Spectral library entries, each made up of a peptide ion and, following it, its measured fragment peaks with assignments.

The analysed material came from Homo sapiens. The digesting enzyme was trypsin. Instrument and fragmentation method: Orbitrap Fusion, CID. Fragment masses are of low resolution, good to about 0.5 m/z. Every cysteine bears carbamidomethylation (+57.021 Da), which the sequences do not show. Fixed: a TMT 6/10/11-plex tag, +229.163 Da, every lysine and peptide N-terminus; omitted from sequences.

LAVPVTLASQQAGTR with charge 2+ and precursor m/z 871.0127
(315.3;5.5) <a(1)+>
(343.3;15.2) <b(1)+>
(386.4;4.6) <a(2)+>
(414.3;35.7) <b(2)+>
(485.4;8.4) <a(3)+>
(513.4;39.4) <b(3)+>
(653.4;4.4)
(667.4;8.8)
(675.4;13.0)
(709.1;9.7) <b(5)+>
(716.2;4.4)
(734.9;9.4)
(740.8;33.0)
(752.9;6.0)
(773.3;4.8)
(781.5;7.5)
(810.6;4.5) <b(6)+>
(818.3;8.2) <y(8)+>
(823.3;4.3)
(829.5;5.8)
(835.9;70.0)
(840.3;9.4)
(849.1;23.1)
(853.1;6.7)
(854.2;4.8)
(862.1;6.3) <prec-H2O++>
(887.6;35.0)
(891.9;7.1)
(968.8;6.2)
(994.7;6.2) <b(8)+>
(1032.4;8.4) <y(10)+>
(1107.2;5.6)
(1110.5;13.4)
(1228.4;100.0) <y(12)+>
(1229.4;33.8) <y(12)+ isotope>
(1327.5;12.2) <y(13)+>
(1398.6;15.7) <y(14)+>
(1399.7;5.9) <y(14)+ isotope>
(1585.9;5.1)
(1587.0;4.9)
Estimated confidence: 99%

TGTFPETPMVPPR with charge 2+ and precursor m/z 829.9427
(352.2;9.7) <y(3)-NH3+>
(369.2;15.5) <y(3)+>
(489.3;20.9) <b(3)+>
(592.2;8.3)
(608.4;16.1) <a(4)+>
(618.2;8.3) <b(4)-H2O+>
(636.3;36.7) <b(4)+>
(696.3;17.3) <y(6)+>
(753.3;11.4)
(773.0;17.0)
(789.5;7.4)
(791.7;15.4)
(793.9;8.6)
(796.6;7.1)
(797.4;100.0) <y(7)+>
(798.6;44.9) <y(7)+ isotope>
(801.9;7.2)
(803.0;12.0)
(808.3;81.2)
(812.1;20.9)
(813.7;15.3)
(814.8;15.2)
(815.7;15.5)
(818.2;9.1)
(821.0;44.8) <prec-H2O++>
(862.3;32.7) <b(6)+>
(865.2;7.3)
(942.4;7.2)
(963.3;18.5) <b(7)+>
(1023.5;77.2) <y(9)+>
(1170.3;21.0) <y(10)+>
(1191.3;13.4) <b(9)+>
(1290.5;52.6) <b(10)+>
(1328.5;19.6) <y(12)+>
(1429.7;10.4)
(1500.8;7.2)
(1501.8;17.4)
(1502.8;13.8)
(1503.8;16.1)
(1504.7;12.8)
Estimated confidence: 99%

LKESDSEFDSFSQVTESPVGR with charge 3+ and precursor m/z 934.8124
(515.3;18.3) <y(5)+>
(516.4;47.1) <b(5)++>
(624.4;16.2) <b(7)++>
(688.6;18.4)
(697.8;14.6) <b(8)++>
(745.4;43.0) <y(7)+>
(755.4;100.0) <b(9)++>
(789.5;16.8)
(799.0;27.9) <b(10)++>
(802.6;15.4)
(803.7;17.5)
(844.2;26.7) <y(8)+>
(858.2;17.9)
(863.1;16.5)
(871.0;21.7)
(872.3;45.4) <b(11)++>
(876.5;26.3)
(881.5;14.9)
(884.7;30.1)
(885.3;29.6)
(895.5;21.8)
(898.9;61.6)
(901.6;24.6)
(902.7;50.2)
(907.3;52.9)
(908.8;13.9)
(910.2;16.4)
(913.2;37.6)
(916.5;42.6) <b(4)+>
(918.7;19.1)
(919.8;21.0)
(921.5;15.1)
(980.0;32.4) <b(13)++>
(1029.2;29.6) <b(14)++>
(1059.2;29.9)
(1093.6;22.9)
(1144.1;16.8)
(1293.4;29.9) <y(12)+>
(1322.4;27.5)
(1323.3;27.5)
Estimated confidence: 99%